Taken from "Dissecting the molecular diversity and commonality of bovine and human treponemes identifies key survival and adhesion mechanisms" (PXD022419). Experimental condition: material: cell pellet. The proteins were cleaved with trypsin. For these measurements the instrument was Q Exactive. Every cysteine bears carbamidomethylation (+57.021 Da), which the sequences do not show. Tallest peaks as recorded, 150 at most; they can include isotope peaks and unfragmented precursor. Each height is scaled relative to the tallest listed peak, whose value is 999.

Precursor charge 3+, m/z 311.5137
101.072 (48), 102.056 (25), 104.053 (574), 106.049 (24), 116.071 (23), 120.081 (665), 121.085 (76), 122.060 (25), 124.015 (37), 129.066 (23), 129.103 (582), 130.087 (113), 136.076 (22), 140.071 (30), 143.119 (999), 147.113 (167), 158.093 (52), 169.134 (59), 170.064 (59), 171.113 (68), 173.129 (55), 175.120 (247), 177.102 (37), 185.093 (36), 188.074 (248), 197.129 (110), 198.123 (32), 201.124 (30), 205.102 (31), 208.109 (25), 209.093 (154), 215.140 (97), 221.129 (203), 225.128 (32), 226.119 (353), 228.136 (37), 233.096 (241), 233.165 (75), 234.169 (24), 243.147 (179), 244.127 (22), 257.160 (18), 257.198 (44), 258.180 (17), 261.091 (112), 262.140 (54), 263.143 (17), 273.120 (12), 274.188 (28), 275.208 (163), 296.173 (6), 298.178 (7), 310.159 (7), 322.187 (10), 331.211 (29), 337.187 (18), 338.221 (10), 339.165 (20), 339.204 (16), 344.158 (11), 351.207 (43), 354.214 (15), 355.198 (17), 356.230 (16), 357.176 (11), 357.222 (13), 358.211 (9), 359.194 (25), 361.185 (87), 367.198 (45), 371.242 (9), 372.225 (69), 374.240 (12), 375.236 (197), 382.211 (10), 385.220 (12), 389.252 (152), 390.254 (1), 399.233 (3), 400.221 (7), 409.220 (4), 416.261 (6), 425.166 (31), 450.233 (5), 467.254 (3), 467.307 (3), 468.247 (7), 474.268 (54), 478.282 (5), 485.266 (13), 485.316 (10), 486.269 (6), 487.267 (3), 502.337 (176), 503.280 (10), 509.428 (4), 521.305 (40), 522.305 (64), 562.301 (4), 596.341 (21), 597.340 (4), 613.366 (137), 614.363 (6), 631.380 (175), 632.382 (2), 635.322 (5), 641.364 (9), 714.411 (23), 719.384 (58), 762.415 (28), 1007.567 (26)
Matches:
* GLMEINKK: confident
Modifications: none; Calculated monoisotopic mass: 931.5161 Da; Mass error: +3.4 ppm; Intensity explained: 43%; Cleavages seen: 6 of 7; Observed mass: 931.519 Da
Ion assignments:
143.119,a2
129.103,y1-H2O
104.053,imm(M)
502.337,y4
631.380,y5
147.113,y1
275.208,y2
389.252,y3
613.366,y5-H2O
130.087,y1-NH3
372.225,y3-NH3
171.113,b2
257.198,y2-H2O
762.415,y6
102.056,imm(E)
339.165,EIN-H2O internal
258.180,y2-NH3
356.230,INK internal
357.176,EIN internal
371.242,y3-H2O
632.382,y5 M+1
390.254,y3 M+1